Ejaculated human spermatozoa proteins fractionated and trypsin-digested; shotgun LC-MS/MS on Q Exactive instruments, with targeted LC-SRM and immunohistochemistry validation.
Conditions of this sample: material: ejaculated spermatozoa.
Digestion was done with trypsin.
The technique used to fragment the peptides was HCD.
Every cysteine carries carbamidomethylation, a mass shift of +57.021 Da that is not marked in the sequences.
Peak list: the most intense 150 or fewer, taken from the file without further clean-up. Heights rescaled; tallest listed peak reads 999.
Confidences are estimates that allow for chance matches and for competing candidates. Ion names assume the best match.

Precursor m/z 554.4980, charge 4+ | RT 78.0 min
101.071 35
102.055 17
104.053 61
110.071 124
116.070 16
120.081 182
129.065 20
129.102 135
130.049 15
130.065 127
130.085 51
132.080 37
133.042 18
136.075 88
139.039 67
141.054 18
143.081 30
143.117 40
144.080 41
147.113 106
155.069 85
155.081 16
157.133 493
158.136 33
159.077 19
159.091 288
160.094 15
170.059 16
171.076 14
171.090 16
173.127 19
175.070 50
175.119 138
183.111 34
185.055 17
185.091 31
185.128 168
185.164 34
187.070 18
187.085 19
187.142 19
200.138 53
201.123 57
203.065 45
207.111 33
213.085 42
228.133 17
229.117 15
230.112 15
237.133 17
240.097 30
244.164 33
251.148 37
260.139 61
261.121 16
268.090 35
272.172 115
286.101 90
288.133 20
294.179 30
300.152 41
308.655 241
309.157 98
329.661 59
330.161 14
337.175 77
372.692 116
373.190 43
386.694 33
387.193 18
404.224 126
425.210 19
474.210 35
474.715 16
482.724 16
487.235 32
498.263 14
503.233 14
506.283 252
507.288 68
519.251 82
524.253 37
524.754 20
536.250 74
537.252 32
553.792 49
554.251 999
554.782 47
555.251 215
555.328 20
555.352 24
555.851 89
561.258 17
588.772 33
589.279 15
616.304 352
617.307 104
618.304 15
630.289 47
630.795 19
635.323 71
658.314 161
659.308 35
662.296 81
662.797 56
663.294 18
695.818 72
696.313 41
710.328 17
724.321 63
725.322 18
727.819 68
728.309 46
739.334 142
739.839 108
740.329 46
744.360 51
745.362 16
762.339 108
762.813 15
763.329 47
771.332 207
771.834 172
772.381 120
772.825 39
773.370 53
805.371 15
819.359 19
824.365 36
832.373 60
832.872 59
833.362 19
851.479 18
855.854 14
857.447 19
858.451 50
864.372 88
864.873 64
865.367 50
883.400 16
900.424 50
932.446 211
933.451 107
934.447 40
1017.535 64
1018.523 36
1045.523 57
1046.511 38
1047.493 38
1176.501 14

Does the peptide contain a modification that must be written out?
Yes, list oxidation on M9.

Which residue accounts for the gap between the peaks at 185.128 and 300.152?
The match is aspartate (D): gap 115.024, residue mass 115.027.

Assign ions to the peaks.
ion	m/z
a(2)	157.133
immonium W	159.091
y(4)	506.283
y(12)++	771.332
immonium F	120.081
y(12)++ iso1	771.834
b(2)	185.128
y(12)-CH4SO++	739.334
y(1)	175.119
immonium H	110.071
y(6)	772.381
y(2)	272.172
y(12)-CH4SO++ iso1	739.839
y(13)++	864.372
y(10)++	662.296
y(11)-CH4SO++	695.818
y(5)	635.323
y(4) iso1	507.288
y(11)++	727.819
y(13)++ iso1	864.873
immonium M	104.053
y(13)-CH4SO++	832.373
y(13)-CH4SO++ iso1	832.872
y(10)++ iso1	662.797
y(13)++ iso2	865.367
b(3)	300.152
y(8)++	524.253
immonium Q	101.071
y(9)++	588.772
a(2) iso1	158.136
y(6)++	386.694
y(8)++ iso1	524.754
y(10)++ iso2	663.294
y(6)++ iso1	387.193
immonium E	102.055
immonium W iso1	160.094
y(9)++ iso1	589.279
y(12)-NH3++	762.813
y(13)-NH3++	855.854

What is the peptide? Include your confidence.
ALDSTWSMM(+15.99)EFQHEPHPR [probable, 95%]

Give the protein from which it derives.
Dynein axonemal heavy chain 17 (DNAH17, Q9UFH2), residues 1416 to 1433.

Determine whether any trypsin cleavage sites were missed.
None were missed.

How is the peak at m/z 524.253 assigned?
Assignment for m/z 524.253: y(8)++, i.e. the last 8 residues (FQHEPHPR), charge 2+.

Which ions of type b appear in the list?
b2 and b3.